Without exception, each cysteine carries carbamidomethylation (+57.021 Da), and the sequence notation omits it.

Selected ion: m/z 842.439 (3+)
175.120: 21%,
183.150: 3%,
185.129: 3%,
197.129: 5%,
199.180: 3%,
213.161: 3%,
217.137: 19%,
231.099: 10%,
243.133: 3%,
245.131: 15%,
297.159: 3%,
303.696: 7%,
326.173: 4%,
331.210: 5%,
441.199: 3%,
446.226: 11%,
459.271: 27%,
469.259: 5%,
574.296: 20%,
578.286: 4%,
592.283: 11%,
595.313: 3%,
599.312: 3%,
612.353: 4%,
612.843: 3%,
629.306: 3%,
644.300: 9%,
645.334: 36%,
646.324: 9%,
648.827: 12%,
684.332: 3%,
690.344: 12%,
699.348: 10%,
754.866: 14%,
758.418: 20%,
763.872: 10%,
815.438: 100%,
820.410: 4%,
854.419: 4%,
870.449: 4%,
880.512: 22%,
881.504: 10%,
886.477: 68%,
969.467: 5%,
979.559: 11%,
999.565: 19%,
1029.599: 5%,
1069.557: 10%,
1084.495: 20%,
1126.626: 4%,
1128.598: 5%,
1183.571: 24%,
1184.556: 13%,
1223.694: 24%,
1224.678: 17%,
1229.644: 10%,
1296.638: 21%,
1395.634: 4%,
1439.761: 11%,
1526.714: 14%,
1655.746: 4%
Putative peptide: GDEVSRPLDDVLTEIAGLADQGVR
How sure: 99%
Explained intensity: 67%
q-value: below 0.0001
Observed mass: 2524.295 Da
Stretches of unproven order: G1-R6, P7-D9, G22-V23
Peak assignments: 175.120 y1, 185.129 int IA, 213.161 int VL, 231.099 int TE, 243.133 int EI, 326.173 int PLD, 331.210 y3, 441.199 int PLDD, 459.271 y4, 574.296 y5, 592.283 b11++, 644.300 b6, 645.334 y6, 648.827 b12++, 690.344 b13-H2O++, 699.348 b13++, 754.866 b14-H2O++, 758.418 y7, 763.872 b14++, 815.438 y8, 820.410 b15++, 886.477 y9, 969.467 b9, 999.565 y10, 1084.495 b10, 1128.598 y11, 1183.571 b11, 1229.644 y12, 1296.638 b12

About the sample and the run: Sample organism: Burkholderia sp. H5.7(2011). Conditions of this sample: strain: SRS-46; genome: SAMN08567954; material: cells; treatment: untreated (no uranium); dose: 0 µM uranium; time: 1 day; medium: 4 M medium with 0.04% yeast extract. Proteins were proteolysed with trypsin. Acquired on Q Exactive.